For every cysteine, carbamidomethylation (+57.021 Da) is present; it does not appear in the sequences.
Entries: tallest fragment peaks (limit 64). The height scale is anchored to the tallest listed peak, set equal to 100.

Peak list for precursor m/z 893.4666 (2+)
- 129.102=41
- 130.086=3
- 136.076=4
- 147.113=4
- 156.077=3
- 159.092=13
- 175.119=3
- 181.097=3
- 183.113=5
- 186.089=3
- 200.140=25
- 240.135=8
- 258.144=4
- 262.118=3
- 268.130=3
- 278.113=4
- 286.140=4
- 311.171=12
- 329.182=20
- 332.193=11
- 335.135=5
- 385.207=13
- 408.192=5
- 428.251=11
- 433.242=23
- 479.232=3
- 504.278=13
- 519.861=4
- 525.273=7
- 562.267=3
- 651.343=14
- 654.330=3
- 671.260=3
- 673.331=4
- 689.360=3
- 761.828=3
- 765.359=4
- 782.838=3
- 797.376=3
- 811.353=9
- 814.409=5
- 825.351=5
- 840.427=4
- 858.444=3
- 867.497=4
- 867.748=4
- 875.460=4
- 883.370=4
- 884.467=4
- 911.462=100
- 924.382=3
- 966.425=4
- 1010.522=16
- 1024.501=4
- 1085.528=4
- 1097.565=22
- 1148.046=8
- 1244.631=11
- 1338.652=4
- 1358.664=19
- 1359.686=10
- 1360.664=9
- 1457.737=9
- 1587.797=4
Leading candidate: AKEVNFSVPYFATGQK (prob. 0.99)
PTMs: none
Chemical formula: C83H124N20O24
Precursor error: +5.0 ppm
Cleavages seen: 13 of 15
Neutral mass: 1784.919 Da
Stretches of unproven order: A1-K2, G14-Q15
Explained peaks:
129.102 y1-H2O
130.086 y1-NH3
136.076 imm(Y)
147.113 y1
183.113 b2-NH3
186.089 internal GQ
200.140 b2
258.144 y2-NH3
262.118 internal NF
311.171 b3-H2O
329.182 b3
332.193 y3
408.192 internal PYF
428.251 b4
433.242 y4
479.232 internal PYFA
504.278 y5
525.273 b5-NH3
651.343 y6
689.360 b6
797.376 y7-NH3
814.409 y7
858.444 b8-NH3
875.460 b8
884.467 p-H2O²⁺
911.462 y8
1010.522 y9
1097.565 y10
1244.631 y11
1358.664 y12
1457.737 y13

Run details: Enzymatic digestion was performed using trypsin. Measured on Q Exactive HF (HCD).